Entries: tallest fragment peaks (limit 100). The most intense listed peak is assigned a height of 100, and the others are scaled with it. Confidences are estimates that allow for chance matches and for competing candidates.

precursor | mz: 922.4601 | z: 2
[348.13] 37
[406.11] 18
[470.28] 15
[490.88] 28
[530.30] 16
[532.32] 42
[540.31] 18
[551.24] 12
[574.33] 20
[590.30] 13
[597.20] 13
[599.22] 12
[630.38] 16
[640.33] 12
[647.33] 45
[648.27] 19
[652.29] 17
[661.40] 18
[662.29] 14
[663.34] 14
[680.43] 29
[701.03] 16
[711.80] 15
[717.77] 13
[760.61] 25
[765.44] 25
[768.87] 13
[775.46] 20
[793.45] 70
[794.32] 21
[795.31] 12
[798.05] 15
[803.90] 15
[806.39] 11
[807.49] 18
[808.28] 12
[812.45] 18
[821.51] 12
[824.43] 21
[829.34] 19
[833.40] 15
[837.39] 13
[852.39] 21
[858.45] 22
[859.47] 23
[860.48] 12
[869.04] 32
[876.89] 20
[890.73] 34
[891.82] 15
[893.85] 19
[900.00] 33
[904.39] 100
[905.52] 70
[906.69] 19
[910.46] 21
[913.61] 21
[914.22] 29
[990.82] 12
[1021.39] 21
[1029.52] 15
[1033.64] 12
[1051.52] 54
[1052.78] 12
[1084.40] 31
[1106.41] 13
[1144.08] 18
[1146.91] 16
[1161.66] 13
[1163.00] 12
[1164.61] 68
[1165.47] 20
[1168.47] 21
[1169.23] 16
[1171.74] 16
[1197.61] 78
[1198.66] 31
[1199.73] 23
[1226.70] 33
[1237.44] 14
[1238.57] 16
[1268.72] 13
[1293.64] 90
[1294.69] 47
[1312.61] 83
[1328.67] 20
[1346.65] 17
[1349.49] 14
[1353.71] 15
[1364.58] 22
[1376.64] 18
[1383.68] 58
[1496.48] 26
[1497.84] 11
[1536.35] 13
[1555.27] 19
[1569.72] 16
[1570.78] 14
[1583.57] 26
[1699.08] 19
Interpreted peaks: 348.13 (y3); 532.32 (y5); 551.24 (b4); 647.33 (y6); 648.27 (y6+i); 652.29 (a5); 663.34 (b5-NH3); 680.43 (b5); 765.44 (a6); 768.87 (y13^2); 793.45 (b6); 794.32 (b6+i); 812.45 (y14^2); 904.39 (b7-NH3); 905.52 (b7-NH3+i); 913.61 (precursor-H2O^2); 1051.52 (y9); 1084.40 (b8); 1164.61 (y10); 1165.47 (y10+i); 1197.61 (b9); 1198.66 (b9+i); 1293.64 (y11); 1294.69 (y11+i); 1312.61 (b10); 1383.68 (b11)
First choice: (+57.02)-YSDKELQYIDAISNK (confidence 0.90)
Modified residues: carbamidomethylation on the N-terminus | Molecular formula: C81H126N20O29 | Theoretical neutral mass: 1842.9000 Da | Mass error: +3.1 ppm | Intensity explained: 46% | Backbone bonds with an ion: 10 of 14 | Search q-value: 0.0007 | Protein's organism: Canis lupus | Stretches of unproven order: D3-K4, Q7-Y8, S13-K15

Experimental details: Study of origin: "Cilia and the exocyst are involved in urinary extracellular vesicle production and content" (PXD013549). This sample is of Canis lupus familiaris origin. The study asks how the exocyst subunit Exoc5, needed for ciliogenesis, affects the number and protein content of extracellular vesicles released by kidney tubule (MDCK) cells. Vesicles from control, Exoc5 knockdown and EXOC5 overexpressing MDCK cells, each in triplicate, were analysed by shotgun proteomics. Sample details: strain: MDCK; material: extracellular vesicles from conditioned medium; medium: MEM with 5% exosome-depleted FBS; extract: ultracentrifugation pellet, tryptic digest. Protease for the digest: trypsin. The peptides were measured on LTQ Orbitrap Elite. Low-resolution MS/MS; allow 0.5 m/z on fragment masses.